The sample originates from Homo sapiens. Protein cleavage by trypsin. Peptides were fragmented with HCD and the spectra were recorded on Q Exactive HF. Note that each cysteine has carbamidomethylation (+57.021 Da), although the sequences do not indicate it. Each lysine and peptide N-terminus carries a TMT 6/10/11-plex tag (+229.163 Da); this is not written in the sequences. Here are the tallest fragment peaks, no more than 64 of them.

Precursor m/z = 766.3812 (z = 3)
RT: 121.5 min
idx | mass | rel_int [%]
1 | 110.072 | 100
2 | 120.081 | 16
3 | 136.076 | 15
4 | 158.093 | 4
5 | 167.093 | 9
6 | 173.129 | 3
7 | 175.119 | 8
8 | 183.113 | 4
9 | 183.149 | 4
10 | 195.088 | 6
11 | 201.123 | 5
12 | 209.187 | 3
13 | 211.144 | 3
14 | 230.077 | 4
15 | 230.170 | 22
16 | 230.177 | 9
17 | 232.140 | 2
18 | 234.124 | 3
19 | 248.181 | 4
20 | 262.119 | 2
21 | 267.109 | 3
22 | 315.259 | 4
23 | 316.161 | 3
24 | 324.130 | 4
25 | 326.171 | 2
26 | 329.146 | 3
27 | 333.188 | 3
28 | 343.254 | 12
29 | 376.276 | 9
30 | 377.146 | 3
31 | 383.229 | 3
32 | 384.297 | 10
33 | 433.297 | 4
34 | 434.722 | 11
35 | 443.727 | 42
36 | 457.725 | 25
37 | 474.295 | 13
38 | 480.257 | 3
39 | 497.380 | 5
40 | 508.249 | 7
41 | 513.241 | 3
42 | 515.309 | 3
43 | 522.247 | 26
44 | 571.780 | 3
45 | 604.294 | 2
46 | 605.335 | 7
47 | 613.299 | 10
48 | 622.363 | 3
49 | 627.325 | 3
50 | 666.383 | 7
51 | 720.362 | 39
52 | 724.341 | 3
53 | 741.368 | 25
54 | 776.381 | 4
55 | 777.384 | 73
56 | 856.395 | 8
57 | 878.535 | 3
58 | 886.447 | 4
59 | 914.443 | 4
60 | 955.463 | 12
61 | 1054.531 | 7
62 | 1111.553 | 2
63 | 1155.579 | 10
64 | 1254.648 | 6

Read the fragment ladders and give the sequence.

Given a precursor m/z of 766.3812 and a charge of 3+, the neutral mass equals 2296.122 Da.

Start at 19.018 (water plus a proton) and follow the y series from the C-terminus:
y1 175.119: +156.101 = R
y2 232.140: +57.021 = G
y3 333.188: +101.048 = T
y4 480.257: +147.069 = F
y5 627.325: +147.068 = F
y6 741.368: +114.043 = N
y7 856.395: +115.027 = D
y8 955.463: +99.068 = V
y9 1054.531: +99.068 = V
y10 1155.579: +101.048 = T
y11 1254.648: +99.069 = V
MH+ exceeds the last y ion by 1042.48, corresponding to a gap (residues unknown)

Series: b; read from: N-terminus; start: a proton (1.007):
b1 343.254: +342.247 = L/I with the terminal +229.16
b2 474.295: +131.041 = M
b3 605.335: +131.040 = M
b4 720.362: +115.027 = D
b5 777.384: +57.022 = G
b6 914.443: +137.059 = H

Across the two ladders, b 914.443 to the complement of y 1254.648: 129.05 = E

With a calculated mass of 2296.118 Da, LMMDGHEVTVVDNFFTGR is the matched peptide. Note that the steps do not separate L from I.

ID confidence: 99%
Fragment matches:
- 110.07: H immonium
- 120.08: F immonium
- 158.09: y(1)-NH3
- 167.09: internal GH-CO
- 173.13: internal VT-CO
- 175.12: y(1)
- 183.11: internal VT-H2O
- 195.09: internal GH
- 201.12: internal VT
- 230.08: internal DN
- 230.17: intact tag
- 232.14: y(2)
- 234.12: internal NF-CO
- 262.12: internal NF
- 267.11: internal HE
- 315.26: a(1)
- 316.16: y(3)-NH3
- 324.13: internal GHE
- 329.15: internal VDN
- 333.19: y(3)
- 343.25: b(1)
- 377.15: internal DNF
- 457.73: b(6)++
- 474.30: b(2)
- 480.26: y(4)
- 513.24: b(7)-H2O++
- 522.25: b(7)++
- 571.78: b(8)++
- 605.34: b(3)
- 613.30: b(9)-H2O++
- 627.33: y(5)
- 720.36: b(4)
- 724.34: y(6)-NH3
- 741.37: y(6)
- 777.38: b(5)
- 856.40: y(7)
- 886.45: a(6)
- 914.44: b(6)
- 955.46: y(8)
- 1054.53: y(9)
- 1155.58: y(10)
- 1254.65: y(11)